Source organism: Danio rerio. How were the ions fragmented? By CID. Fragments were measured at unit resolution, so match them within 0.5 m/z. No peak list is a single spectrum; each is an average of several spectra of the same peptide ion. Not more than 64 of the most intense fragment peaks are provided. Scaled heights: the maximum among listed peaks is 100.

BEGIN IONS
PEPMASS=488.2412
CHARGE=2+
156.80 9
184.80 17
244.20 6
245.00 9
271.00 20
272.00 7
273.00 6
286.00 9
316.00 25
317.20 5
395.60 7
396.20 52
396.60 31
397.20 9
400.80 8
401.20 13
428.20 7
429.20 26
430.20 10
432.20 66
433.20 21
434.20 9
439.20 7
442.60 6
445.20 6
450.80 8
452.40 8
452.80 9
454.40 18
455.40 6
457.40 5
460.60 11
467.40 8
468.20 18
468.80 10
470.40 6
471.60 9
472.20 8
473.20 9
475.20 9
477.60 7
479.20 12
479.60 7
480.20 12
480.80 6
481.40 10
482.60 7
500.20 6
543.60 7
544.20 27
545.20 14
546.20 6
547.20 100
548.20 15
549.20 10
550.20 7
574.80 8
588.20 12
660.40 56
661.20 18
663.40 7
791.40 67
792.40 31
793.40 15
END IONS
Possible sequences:
1) AIMLDPC[Carbamidomethyl]R 99%
Theoretical neutral mass: 974.4678 Da | Explained intensity: 52%
Marked peaks: 316.00 -> b3 | 396.20 -> y6²⁺ | 429.20 -> b4 | 430.20 -> b4 isotope | 432.20 -> y3 | 433.20 -> y3 isotope | 452.80 -> y7²⁺ | 479.20 -> prec-H2O²⁺ | 544.20 -> b5 | 547.20 -> y4 | 548.20 -> y4 isotope | 660.40 -> y5 | 791.40 -> y6 | 792.40 -> y6 isotope